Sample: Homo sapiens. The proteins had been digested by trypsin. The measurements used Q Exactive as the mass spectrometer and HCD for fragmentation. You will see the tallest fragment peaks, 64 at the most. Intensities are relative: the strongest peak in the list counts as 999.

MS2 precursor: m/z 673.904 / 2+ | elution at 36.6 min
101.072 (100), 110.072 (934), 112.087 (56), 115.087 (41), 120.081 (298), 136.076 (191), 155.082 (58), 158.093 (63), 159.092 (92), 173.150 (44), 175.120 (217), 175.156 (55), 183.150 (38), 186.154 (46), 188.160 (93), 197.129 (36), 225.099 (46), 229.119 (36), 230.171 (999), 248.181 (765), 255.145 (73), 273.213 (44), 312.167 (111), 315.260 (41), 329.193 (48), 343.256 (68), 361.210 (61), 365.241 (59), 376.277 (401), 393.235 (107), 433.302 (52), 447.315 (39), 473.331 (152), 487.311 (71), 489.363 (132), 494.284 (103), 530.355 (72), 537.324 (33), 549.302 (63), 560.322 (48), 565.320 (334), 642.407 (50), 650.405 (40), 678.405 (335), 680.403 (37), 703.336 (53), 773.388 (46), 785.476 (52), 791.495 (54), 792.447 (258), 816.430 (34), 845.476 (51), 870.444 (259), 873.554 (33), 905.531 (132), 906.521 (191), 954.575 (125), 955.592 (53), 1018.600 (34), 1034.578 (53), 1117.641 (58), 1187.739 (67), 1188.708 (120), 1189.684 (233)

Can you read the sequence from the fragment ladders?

Since the precursor at m/z 673.904 has charge 2+, its neutral mass is 1345.793 Da.

Start at 19.018 (water plus a proton) and follow the y series from the C-terminus:
y1 175.120: +156.102 = R
y3 329.193: +154.073 = tentatively G + P, order unknown
y 954.575: +625.382 = a gap, left open
Final y -> MH+: 392.23 = Y with the terminal +229.16

Beginning at a proton (1.007), read the b ions from the N-terminus:
b1 393.235: +392.228 = Y with the terminal +229.16
b2 494.284: +101.049 = T
b3 565.320: +71.036 = A
b4 678.405: +113.085 = L/I
b5 792.447: +114.042 = N
b6 905.531: +113.084 = L/I

From b 905.531, y 329.193 and the neutral mass: 113.08 = L/I

That gives (tmt)-YTALNLL{154.073}R; these steps do not settle the rest. L is written for L/I.

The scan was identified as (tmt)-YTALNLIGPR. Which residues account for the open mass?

154.073 Da is GP, whose residues add up to 154.074.
Whole peptide: calculated 1345.792 Da, measured 1345.793.

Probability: 0.99
Peak labels: imm R-NH3 = 112.087 | imm Y = 136.076 | y1-NH3 = 158.093 | y1 = 175.120 | tag ion = 230.171 | y2-NH3 = 255.145 | y3-NH3 = 312.167 | y3 = 329.193 | a1 = 365.241 | b1 = 393.235 | b2 = 494.284 | a3 = 537.324 | b3 = 565.320 | a4 = 650.405 | b4 = 678.405 | b5 = 792.447 | b6 = 905.531 | y9 = 954.575